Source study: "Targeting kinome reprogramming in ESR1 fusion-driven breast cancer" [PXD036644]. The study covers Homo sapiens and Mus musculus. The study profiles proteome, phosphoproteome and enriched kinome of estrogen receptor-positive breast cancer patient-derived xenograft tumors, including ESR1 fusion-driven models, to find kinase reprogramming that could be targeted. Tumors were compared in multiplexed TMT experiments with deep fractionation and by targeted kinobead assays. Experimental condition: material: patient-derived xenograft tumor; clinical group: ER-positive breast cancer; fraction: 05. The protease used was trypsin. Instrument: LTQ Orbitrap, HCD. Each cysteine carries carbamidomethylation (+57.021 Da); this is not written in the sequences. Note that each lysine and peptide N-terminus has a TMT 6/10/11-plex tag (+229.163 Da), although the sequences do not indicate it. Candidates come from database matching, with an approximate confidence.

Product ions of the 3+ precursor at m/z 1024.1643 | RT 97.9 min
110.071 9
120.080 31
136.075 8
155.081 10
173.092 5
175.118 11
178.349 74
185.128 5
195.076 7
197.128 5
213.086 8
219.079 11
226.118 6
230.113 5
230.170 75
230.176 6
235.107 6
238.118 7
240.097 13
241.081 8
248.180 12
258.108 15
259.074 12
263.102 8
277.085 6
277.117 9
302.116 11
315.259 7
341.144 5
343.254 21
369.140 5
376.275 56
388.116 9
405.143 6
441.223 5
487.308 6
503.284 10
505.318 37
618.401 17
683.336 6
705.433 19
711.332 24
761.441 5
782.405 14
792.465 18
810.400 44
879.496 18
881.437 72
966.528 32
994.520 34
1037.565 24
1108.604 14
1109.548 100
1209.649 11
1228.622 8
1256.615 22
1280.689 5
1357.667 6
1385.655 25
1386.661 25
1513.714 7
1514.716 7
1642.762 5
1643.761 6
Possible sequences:
1) LCYVALDFEQEM(+15.99)AM(+15.99)AASSSSLEK (prob. 99%)
Mods: oxidation on M12 and oxidation on M14
Formula: C126[13C]8H214N28[15N]2O45S3
Monoisotopic mass: 3069.4751 Da
Matched intensity: 36%
From protein: POTE ankyrin domain family member I (POTEI, P0CG38)
Taxon: Homo sapiens
Residues whose order the peaks leave open: Y3-M14
Annotated peaks:
110.071 9 none
120.080 31 Imm-F
136.075 8 Imm-Y
155.081 10 none
173.092 5 none
175.118 11 none
178.349 74 none
185.128 5 none
195.076 7 none
197.128 5 none
213.086 8 none
219.079 11 none
226.118 6 none
230.113 5 int AAS
230.170 75 intact tag
230.176 6 none
235.107 6 none
238.118 7 none
240.097 13 none
241.081 8 none
248.180 12 none
258.108 15 none
259.074 12 none
263.102 8 none
277.085 6 none
277.117 9 none
302.116 11 none
315.259 7 a1
341.144 5 none
343.254 21 b1
369.140 5 none
376.275 56 y1
388.116 9 none
405.143 6 int QEM(+15.99)
441.223 5 none
487.308 6 y2-H2O
503.284 10 b2
505.318 37 y2
618.401 17 y3
683.336 6 none
705.433 19 y4
711.332 24 none
761.441 5 none
782.405 14 none
792.465 18 y5
810.400 44 none
879.496 18 y6
881.437 72 none
966.528 32 y7
994.520 34 none
1037.565 24 y8
1108.604 14 y9
1109.548 100 none
1209.649 11 none
1228.622 8 none
1256.615 22 none
1280.689 5 none
1357.667 6 none
1385.655 25 none
1386.661 25 none
1513.714 7 none
1514.716 7 none
1642.762 5 none
1643.761 6 none